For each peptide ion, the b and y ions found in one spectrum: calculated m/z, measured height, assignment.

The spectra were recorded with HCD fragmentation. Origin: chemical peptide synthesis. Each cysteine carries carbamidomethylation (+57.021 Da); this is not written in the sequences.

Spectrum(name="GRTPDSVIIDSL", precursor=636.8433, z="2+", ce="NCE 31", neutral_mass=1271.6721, peakList=[(132.102,130,"y1"),(214.130,20,"b2"),(219.134,440,"y2"),(315.178,10,"b3"),(334.161,120,"y3"),(357.182,120,"b7 2+"),(413.725,260,"b8 2+"),(447.245,60,"y4"),(470.267,60,"b9 2+"),(527.257,80,"b5"),(527.780,40,"b10 2+"),(560.329,30,"y5"),(571.296,30,"b11 2+"),(614.289,80,"b6"),(713.358,759,"b7"),(826.442,999,"b8"),(939.526,430,"b9"),(1054.553,360,"b10"),(1141.585,60,"b11")])

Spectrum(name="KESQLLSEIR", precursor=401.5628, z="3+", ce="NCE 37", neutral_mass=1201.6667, peakList=[(175.119,549,"y1"),(237.121,20,"b4 2+"),(258.145,150,"b2"),(288.203,829,"y2"),(345.177,40,"b3"),(417.246,140,"y3"),(473.235,170,"b4"),(504.278,999,"y4"),(586.320,130,"b5"),(617.362,260,"y5")])

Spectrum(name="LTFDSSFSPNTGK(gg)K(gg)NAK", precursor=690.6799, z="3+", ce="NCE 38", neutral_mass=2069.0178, peakList=[(147.113,270,"y1"),(215.139,519,"b2"),(218.150,170,"y2"),(332.193,290,"y3"),(408.738,30,"y5 2+"),(477.234,30,"b4"),(487.773,80,"y7 2+"),(544.794,60,"y8 2+"),(574.331,599,"y4"),(593.320,739,"y9 2+"),(636.836,160,"y10 2+"),(710.371,50,"y11 2+"),(797.403,60,"y13 2+"),(816.469,210,"y5"),(873.490,480,"y6"),(974.538,480,"y7"),(1088.581,320,"y8"),(1185.633,999,"y9"),(1272.666,300,"y10"),(1419.734,40,"y11")])

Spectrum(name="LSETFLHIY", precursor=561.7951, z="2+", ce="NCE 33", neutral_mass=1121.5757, peakList=[(182.081,380,"y1"),(201.123,749,"b2"),(295.165,140,"y2"),(346.692,100,"y5 2+"),(431.214,90,"b4"),(432.224,999,"y3"),(545.308,310,"y4"),(578.282,120,"b5"),(692.377,240,"y5"),(793.424,509,"y6"),(828.425,569,"b7"),(922.467,490,"y7"),(1009.499,839,"y8")])

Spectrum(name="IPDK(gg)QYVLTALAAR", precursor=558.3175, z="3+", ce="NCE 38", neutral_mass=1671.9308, peakList=[(175.119,190,"y1"),(211.144,40,"b2"),(246.156,70,"y2"),(317.193,230,"y3"),(326.171,20,"b3"),(430.219,20,"b6 2+"),(430.277,430,"y4"),(501.314,539,"y5"),(568.309,50,"b4"),(602.362,999,"y6"),(622.338,10,"b10 2+"),(696.367,120,"b5"),(715.446,729,"y7"),(814.515,90,"y8"),(859.431,160,"b6"),(958.499,120,"b7"),(977.578,50,"y9"),(1071.583,10,"b8"),(1105.636,20,"y10")])

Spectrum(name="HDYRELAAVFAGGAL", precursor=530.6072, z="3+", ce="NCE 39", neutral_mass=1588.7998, peakList=[(132.102,470,"y1"),(203.139,110,"y2"),(253.093,60,"b2"),(351.154,30,"b5 2+"),(407.696,70,"b6 2+"),(443.214,290,"b7 2+"),(478.733,999,"b8 2+"),(528.267,729,"b9 2+"),(601.801,210,"b10 2+"),(637.320,50,"b11 2+"),(665.831,30,"b12 2+"),(776.430,10,"y9"),(814.384,20,"b6"),(885.421,50,"b7"),(956.458,320,"b8"),(1055.527,280,"b9"),(1202.595,30,"b10")])

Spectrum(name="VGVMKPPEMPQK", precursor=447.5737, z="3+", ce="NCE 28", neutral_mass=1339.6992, peakList=[(147.113,100,"y1"),(157.097,170,"b2"),(256.166,40,"b3"),(275.171,10,"y2"),(365.184,10,"y6 2+"),(372.224,150,"y3"),(413.710,350,"y7 2+"),(477.758,170,"y8 2+"),(503.265,80,"y4"),(543.278,100,"y9 2+"),(592.812,130,"y10 2+"),(621.323,929,"y11 2+"),(632.307,20,"y5"),(729.360,110,"y6"),(826.413,999,"y7"),(838.449,20,"b8"),(954.508,60,"y8"),(1085.548,30,"y9")])

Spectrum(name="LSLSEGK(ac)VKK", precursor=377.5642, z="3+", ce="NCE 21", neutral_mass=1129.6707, peakList=[(147.113,30,"y1"),(201.123,170,"b2"),(301.205,20,"y5 2+"),(365.727,20,"y6 2+"),(409.243,250,"y7 2+"),(465.785,579,"y8 2+"),(509.301,999,"y9 2+"),(601.403,60,"y5"),(730.446,50,"y6"),(817.478,150,"y7")])

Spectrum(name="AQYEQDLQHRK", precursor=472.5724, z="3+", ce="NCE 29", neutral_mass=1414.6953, peakList=[(200.103,200,"b2"),(303.214,30,"y2"),(341.211,40,"y5 2+"),(398.725,30,"y6 2+"),(440.273,70,"y3"),(462.754,120,"y7 2+"),(527.275,180,"y8 2+"),(568.331,60,"y4"),(608.807,999,"y9 2+"),(672.836,30,"y10 2+"),(681.415,50,"y5"),(796.442,50,"y6"),(924.501,40,"y7")])

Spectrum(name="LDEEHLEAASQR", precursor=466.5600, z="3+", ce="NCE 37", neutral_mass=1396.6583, peakList=[(175.119,210,"y1"),(229.118,80,"b2"),(303.178,60,"y2"),(390.210,170,"y3"),(456.238,300,"y8 2+"),(461.247,220,"y4"),(520.760,30,"y9 2+"),(532.284,569,"y5"),(585.281,30,"y10 2+"),(624.262,110,"b5"),(642.794,110,"y11 2+"),(661.326,999,"y6"),(737.346,10,"b6"),(774.410,799,"y7"),(911.469,150,"y8"),(1040.512,30,"y9")])

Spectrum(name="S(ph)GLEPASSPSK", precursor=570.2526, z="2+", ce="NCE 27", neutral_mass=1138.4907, peakList=[(147.113,20,"y1"),(225.027,30,"b2"),(234.145,10,"y2"),(331.198,90,"y3"),(337.179,50,"y7 2+"),(338.111,390,"b3"),(401.701,10,"y8 2+"),(418.230,60,"y4"),(467.154,50,"b4"),(576.299,30,"y6"),(673.352,999,"y7"),(802.394,559,"y8")])

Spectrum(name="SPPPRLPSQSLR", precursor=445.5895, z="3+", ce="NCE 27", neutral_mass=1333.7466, peakList=[(175.119,10,"y1"),(185.092,70,"b2"),(527.312,150,"y9 2+"),(575.838,999,"y10 2+"),(624.365,20,"y11 2+")])

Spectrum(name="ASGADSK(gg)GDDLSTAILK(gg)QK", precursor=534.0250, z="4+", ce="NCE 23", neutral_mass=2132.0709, peakList=[(147.113,60,"y1"),(159.076,380,"b2"),(216.098,30,"b3"),(259.158,20,"y3 2+"),(275.171,150,"y2"),(287.135,50,"b4"),(315.700,180,"y4 2+"),(366.170,80,"b7 2+"),(372.242,150,"y5 2+"),(402.162,80,"b5"),(407.761,70,"y6 2+"),(452.194,60,"b9 2+"),(458.285,80,"y7 2+"),(489.194,30,"b6"),(501.801,90,"y8 2+"),(509.707,50,"b10 2+"),(517.309,579,"y3"),(558.343,50,"y9 2+"),(566.249,50,"b11 2+"),(577.979,30,"y14 3+"),(615.856,30,"y10 2+"),(616.322,100,"y15 3+"),(630.393,749,"y4"),(640.001,110,"y16 3+"),(659.008,999,"y17 3+"),(660.289,120,"b13 2+"),(688.019,519,"y18 3+"),(695.808,270,"b14 2+"),(701.880,290,"y12 2+"),(743.477,330,"y5"),(752.350,100,"b15 2+"),(814.515,130,"y6"),(903.380,30,"b9"),(915.562,80,"y7"),(923.979,20,"y15 2+"),(1002.594,50,"y8"),(1018.407,30,"b10"),(1131.491,30,"b11")])

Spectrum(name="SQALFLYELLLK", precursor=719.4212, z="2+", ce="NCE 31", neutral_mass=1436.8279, peakList=[(147.113,70,"y1"),(216.098,939,"b2"),(260.197,80,"y2"),(287.135,999,"b3"),(373.281,110,"y3"),(400.219,140,"b4"),(486.365,120,"y4"),(547.287,50,"b5"),(615.408,90,"y5"),(660.372,30,"b6"),(778.471,340,"y6"),(823.435,10,"b7"),(891.555,460,"y7"),(1038.623,799,"y8"),(1065.562,10,"b9"),(1151.708,340,"y9"),(1222.745,539,"y10")])